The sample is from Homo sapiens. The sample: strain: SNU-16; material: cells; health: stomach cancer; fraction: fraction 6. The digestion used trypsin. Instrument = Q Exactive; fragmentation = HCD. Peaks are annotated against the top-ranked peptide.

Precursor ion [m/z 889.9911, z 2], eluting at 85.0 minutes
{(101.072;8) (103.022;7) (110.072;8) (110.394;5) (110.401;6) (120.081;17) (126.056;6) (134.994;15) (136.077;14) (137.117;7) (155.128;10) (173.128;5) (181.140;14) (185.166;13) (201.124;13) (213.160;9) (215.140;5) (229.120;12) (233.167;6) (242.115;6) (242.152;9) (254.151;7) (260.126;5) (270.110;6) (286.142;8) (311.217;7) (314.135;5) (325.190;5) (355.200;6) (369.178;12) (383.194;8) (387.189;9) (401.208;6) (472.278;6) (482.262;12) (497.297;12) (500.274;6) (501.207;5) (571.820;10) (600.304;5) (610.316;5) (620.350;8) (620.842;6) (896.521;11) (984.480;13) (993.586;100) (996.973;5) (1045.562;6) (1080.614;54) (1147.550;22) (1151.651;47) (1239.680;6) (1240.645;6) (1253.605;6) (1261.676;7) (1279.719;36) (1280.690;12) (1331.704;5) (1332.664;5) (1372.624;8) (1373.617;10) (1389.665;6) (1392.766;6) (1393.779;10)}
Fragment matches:
181.140  y1+ +R[Label:13C(6)]
896.521  y8+
993.586  y9+ +P
497.297  y9++
1080.614  y10+ +S
1151.651  y11+ +A
1279.719  y12+ +Q
229.120  b2+ +VE
286.142  b3+ +G
387.189  b4+ +T
500.274  b5+ +L
369.178  b4-H2O+
482.262  b5-H2O+
610.316  b6-H2O+
201.124  a2+
472.278  a5+
215.140  internal TL
242.152  internal LQ
401.208  internal EGTL
101.072  Imm-Q
136.077  Imm-Y
ID: VEGTLQASPPGYLTALR[Label:13C(6)] (secure)
Elemental formula: C73[13C]6H129N21O25
Calculated mass: 1777.9670 Da
Precursor error: +0.4 ppm
Intensity explained: 54%
Backbone bonds with an ion: 9 of 16
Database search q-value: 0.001
Protein match: Ectonucleoside triphosphate diphosphohydrolase 6 (ENTPD6, O75354)
Species: Homo sapiens
Observed mass: 1777.968 Da